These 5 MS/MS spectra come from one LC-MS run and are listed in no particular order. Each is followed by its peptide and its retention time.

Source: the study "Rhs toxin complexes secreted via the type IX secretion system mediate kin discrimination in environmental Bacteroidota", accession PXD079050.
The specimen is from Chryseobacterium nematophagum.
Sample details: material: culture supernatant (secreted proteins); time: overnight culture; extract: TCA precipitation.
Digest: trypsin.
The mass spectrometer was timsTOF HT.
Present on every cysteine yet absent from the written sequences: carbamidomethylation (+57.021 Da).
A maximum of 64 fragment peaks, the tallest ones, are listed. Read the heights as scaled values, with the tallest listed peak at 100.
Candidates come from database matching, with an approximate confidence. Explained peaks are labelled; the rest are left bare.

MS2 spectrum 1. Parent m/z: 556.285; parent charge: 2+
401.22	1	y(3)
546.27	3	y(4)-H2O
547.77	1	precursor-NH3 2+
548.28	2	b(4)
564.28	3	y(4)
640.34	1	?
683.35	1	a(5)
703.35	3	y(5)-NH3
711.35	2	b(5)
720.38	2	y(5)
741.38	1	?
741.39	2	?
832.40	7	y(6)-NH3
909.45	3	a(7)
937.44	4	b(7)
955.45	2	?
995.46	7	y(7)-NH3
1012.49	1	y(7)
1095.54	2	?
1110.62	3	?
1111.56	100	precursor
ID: VYERYPER (high)
Eluted at 18.6 min

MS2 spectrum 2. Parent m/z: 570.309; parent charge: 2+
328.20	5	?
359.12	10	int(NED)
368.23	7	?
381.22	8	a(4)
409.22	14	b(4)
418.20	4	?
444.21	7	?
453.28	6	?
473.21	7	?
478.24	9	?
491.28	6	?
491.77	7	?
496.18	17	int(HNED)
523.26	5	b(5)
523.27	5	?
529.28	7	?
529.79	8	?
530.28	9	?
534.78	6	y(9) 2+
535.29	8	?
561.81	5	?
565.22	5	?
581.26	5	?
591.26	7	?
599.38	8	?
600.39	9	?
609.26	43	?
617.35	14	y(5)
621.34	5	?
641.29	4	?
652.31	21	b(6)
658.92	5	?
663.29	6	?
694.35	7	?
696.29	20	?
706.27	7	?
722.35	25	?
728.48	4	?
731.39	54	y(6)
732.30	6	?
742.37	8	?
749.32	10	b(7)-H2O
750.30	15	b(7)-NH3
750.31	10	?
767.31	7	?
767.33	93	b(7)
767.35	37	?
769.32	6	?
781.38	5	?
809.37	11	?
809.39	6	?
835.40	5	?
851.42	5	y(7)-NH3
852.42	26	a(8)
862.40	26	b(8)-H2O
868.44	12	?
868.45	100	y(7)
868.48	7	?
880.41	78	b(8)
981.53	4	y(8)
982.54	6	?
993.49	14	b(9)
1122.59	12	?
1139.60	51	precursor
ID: ASLHNEDIIK (high)
Eluted at 23.6 min

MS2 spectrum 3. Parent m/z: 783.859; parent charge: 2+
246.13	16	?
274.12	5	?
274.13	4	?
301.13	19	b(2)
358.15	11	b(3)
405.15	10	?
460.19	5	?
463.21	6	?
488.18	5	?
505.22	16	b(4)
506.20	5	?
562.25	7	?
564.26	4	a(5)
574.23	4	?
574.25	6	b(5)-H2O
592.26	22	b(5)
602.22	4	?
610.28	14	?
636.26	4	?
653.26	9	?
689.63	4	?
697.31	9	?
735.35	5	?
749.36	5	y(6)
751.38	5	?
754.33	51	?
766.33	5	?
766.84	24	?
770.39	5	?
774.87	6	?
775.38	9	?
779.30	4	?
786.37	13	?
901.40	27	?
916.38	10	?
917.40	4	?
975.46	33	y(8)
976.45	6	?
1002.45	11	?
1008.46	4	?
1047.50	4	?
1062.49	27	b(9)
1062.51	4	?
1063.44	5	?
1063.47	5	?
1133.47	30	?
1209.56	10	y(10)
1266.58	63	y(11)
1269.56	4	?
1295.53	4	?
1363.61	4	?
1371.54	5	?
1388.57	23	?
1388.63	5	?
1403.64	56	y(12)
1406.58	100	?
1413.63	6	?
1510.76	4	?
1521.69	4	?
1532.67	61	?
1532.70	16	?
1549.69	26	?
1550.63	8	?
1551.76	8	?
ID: YHGFSPEIMNTDR (high)
Eluted at 32.7 min

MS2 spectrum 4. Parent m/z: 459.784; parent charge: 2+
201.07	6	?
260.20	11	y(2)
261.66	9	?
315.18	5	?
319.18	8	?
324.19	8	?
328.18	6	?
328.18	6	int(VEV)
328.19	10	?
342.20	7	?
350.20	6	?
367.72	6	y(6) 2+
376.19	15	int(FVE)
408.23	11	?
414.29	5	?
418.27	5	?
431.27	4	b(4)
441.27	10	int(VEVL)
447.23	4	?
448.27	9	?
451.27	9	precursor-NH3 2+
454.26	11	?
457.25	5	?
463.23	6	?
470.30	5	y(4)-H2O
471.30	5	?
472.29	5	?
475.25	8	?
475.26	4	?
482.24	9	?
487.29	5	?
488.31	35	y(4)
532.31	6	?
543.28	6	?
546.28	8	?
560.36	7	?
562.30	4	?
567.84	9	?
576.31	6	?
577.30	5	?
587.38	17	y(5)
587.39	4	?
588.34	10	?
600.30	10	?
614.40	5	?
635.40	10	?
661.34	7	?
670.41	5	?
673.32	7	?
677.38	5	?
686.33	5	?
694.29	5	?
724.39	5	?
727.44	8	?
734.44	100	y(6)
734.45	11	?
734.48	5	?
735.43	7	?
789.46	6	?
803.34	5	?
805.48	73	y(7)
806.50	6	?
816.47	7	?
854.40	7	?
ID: LAFVEVLK (fairly high)
Eluted at 44.8 min

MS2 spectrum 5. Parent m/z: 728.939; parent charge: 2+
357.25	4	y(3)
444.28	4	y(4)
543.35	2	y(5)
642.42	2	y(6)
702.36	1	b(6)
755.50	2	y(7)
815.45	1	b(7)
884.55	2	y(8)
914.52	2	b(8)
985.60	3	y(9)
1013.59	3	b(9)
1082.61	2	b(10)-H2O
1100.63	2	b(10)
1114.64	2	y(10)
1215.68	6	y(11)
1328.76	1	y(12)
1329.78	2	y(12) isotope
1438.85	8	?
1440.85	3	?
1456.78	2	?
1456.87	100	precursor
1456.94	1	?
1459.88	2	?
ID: KLTETELVVSPLK (high)
Eluted at 37.0 min